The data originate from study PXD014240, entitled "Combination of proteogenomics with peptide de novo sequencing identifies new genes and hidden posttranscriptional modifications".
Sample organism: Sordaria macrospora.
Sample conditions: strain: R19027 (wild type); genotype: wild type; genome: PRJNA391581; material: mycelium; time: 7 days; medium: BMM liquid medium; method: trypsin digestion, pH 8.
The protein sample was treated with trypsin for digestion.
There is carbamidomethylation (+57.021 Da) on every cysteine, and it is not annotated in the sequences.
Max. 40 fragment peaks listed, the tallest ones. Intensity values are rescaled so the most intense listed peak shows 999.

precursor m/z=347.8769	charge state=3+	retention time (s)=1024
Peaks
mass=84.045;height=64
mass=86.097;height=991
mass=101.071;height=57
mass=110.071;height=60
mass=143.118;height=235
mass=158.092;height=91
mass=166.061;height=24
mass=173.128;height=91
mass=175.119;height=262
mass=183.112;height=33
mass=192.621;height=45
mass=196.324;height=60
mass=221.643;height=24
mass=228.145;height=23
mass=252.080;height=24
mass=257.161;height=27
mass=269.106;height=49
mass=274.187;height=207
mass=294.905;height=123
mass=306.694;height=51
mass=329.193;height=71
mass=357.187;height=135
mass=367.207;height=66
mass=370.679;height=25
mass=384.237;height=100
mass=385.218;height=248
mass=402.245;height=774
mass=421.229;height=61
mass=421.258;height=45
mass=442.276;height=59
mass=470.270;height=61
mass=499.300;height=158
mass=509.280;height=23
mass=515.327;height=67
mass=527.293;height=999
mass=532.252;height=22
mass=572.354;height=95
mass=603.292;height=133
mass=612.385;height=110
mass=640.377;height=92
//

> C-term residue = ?
Arginine, symbol R.

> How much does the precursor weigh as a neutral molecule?
Multiplying (m/z − 1.00728) by 3 gives a neutral mass of 1040.609 Da.

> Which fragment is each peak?
m/z 84.045: imm. E-H2O
m/z 86.097: imm. L/I
m/z 101.071: imm. Q
m/z 158.092: y1-NH3
m/z 175.119: y1
m/z 228.145: b2
m/z 257.161: y2-NH3
m/z 274.187: y2
m/z 329.193: a3
m/z 357.187: b3
m/z 384.237: y3-H2O
m/z 385.218: y3-NH3
m/z 402.245: y3
m/z 442.276: a4
m/z 470.270: b4
m/z 499.300: a5
m/z 509.280: b5-H2O
m/z 515.327: y4
m/z 527.293: b5
m/z 572.354: y5
m/z 612.385: a6
m/z 640.377: b6

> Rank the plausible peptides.
  ARELGIQVR (99%)